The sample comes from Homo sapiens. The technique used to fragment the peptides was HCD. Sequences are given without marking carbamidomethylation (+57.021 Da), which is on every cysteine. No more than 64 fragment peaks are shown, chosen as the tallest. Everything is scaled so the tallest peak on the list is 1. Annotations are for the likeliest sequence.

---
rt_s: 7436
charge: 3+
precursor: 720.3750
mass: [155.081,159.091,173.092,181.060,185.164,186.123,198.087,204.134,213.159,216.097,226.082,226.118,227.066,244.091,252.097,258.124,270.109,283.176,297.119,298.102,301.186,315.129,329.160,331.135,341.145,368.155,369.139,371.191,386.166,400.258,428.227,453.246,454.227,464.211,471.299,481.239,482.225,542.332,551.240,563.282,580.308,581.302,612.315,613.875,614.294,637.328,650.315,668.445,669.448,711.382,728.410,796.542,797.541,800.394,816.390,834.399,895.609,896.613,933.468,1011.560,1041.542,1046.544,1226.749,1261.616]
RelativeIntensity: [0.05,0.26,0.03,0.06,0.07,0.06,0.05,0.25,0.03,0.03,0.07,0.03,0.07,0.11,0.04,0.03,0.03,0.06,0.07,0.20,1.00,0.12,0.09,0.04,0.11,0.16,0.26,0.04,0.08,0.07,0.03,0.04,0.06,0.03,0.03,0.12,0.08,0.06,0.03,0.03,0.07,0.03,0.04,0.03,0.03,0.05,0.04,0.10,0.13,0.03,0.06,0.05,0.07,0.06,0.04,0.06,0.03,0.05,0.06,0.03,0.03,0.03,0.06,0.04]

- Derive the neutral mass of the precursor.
  Take the m/z, subtract 1.00728, multiply what remains by 3, and you get 2158.103 Da.

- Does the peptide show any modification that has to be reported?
  No, there is none to report.

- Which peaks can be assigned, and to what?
    204.134 y2
  301.186 y3
  400.258 y4
  471.299 y5
  542.332 y6
  728.410 y7
  1011.560 y10
  244.091 b2
  315.129 b3
  386.166 b4
  186.123 y2-H2O
  283.176 y3-H2O
  711.382 y7-NH3
  226.082 b2-H2O
  227.066 b2-NH3
  297.119 b3-H2O
  298.102 b3-NH3
  368.155 b4-H2O
  369.139 b4-NH3
  481.239 b5-H2O
  482.225 b5-NH3
  580.308 b6-H2O
  581.302 b6-NH3
  637.328 b7-H2O
  800.394 b8-H2O
  614.294 b12-H2O(2+)
  216.097 a2
  155.081 int. PG
  185.164 int. IV-CO
  213.159 int. IV
  258.124 int. WA
  329.160 int. WAA
  371.191 int. DAAI
  428.227 int. VWAA
  464.211 int. GYKD
  612.315 int. PSVWAA
  159.091 imm. W

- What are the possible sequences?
  1) QDAAIVGYKDSPSVWAAVPGK, very strong

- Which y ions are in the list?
  y2, y3, y4, y5, y6, y7 and y10.

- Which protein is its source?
  Profilin-1 (PFN1, P07737), residues 18 to 38.